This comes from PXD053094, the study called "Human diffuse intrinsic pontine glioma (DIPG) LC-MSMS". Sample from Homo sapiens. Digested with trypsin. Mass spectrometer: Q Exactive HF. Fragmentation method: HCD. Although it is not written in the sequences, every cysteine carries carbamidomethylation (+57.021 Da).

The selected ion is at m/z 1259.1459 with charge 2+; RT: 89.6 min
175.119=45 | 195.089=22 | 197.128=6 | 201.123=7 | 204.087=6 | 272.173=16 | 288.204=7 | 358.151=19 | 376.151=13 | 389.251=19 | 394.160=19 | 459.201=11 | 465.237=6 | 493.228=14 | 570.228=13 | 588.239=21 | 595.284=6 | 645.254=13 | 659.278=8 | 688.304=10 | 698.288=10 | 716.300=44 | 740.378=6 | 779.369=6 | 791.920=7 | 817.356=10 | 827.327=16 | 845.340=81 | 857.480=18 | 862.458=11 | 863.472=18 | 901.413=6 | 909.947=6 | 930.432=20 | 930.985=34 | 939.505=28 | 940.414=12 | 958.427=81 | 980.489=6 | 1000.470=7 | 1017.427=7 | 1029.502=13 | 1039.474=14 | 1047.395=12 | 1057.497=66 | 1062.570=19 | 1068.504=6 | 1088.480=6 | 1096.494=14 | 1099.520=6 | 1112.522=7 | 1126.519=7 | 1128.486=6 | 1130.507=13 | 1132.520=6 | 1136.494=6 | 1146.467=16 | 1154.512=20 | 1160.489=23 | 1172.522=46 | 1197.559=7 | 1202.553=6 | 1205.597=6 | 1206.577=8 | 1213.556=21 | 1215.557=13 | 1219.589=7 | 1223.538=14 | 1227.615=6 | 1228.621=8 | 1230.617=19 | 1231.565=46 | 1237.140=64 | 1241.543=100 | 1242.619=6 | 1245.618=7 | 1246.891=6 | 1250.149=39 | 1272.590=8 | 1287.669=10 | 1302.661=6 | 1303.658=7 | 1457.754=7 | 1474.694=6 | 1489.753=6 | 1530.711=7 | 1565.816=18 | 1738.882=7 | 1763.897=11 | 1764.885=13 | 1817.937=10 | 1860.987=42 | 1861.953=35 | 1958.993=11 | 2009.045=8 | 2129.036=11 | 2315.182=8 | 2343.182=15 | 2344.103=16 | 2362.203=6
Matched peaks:
mz,ion
175.12,y1+ +R
288.20,y2+ +L
389.25,y3+ +T
1230.62,y10+
791.92,y13++ +PVR
939.51,y16++ +PPT
1062.57,y18++ +VF
394.16,b3+ +YTE
493.23,b4+ +V
1287.67,b11+
2129.04,b18+
2343.18,b20+ +TL
1565.82,y13-NH3+
1763.90,y15-NH3+
1860.99,y16-NH3+
930.99,y16-NH3++
376.15,b3-H2O+
465.24,a4+
2315.18,a20+
1250.15,prec-H2O++
Top hit: YTEVFPPTPVRPAFSFYETLR
ID confidence: probable, 90%
Could also be: none in contention
Modifications: none | Chemical formula: C121H173N27O32 | Calculated mass: 2516.2740 Da | Precursor mass error: +1.3 ppm | Share of listed intensity explained: 23% | Bonds covered: 8 of 20 | Organism: Homo sapiens